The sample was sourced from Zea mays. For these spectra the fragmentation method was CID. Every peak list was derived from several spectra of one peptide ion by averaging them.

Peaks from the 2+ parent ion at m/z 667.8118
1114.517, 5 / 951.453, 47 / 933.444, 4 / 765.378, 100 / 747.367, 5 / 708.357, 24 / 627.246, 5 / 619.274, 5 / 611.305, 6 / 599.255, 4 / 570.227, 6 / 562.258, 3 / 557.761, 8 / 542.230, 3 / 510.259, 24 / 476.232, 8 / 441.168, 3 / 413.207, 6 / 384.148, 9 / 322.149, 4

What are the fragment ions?
y3 +HEK 413.207; y4 +P 510.259; y5 +T 611.305; y6 +P 708.357; y7 +G 765.378; y8 +W 951.453; y8^2 476.232; y9 +Y 1114.517; y9^2 557.761; b3 +GYY 384.148; b4 +W 570.227; b5 +G 627.246; y7-H2O 747.367; y8-H2O 933.444; a4 542.230; a5 599.255; internal PTPHE 562.258

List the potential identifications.
GYYWGPTPHEK [very high]